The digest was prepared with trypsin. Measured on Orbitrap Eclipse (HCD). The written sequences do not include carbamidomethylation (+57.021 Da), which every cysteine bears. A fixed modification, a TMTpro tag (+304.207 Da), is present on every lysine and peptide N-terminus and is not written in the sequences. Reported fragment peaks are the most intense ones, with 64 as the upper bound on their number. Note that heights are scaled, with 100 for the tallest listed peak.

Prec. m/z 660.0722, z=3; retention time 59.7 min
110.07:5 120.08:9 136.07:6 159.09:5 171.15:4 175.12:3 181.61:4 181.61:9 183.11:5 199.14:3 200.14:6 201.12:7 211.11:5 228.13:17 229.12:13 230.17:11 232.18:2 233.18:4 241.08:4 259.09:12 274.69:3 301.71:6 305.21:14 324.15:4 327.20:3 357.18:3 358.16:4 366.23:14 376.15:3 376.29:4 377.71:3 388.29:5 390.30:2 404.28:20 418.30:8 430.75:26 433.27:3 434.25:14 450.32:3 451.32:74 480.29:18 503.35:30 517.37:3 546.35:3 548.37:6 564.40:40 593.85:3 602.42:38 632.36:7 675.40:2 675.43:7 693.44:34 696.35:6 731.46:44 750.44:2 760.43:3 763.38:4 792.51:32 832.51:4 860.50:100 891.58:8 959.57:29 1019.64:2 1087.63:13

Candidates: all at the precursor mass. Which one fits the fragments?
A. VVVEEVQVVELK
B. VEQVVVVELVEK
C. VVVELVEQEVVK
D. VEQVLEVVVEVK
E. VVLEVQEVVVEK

VVVEEVQVVELK, choice A.

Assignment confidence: confident
Annotation:
ion	m/z
VV-CO internal	171.15
VV internal	199.14
VQ-CO internal	200.14
VE-CO internal	201.12
VE-H2O internal	211.11
VQ internal	228.13
VE internal	229.12
EE-H2O internal	241.08
EE internal	259.09
whole tag	305.21
VQV internal	327.20
EVQ internal	357.18
VEE internal	358.16
a1	376.29
b1	404.28
y1	451.32
b2	503.35
y2	564.40
b3	602.42
y3-H2O	675.43
y3	693.44
b4	731.46
y4	792.51
a5	832.51
b5	860.50
y5	891.58
b6	959.57
y6	1019.64
b7	1087.63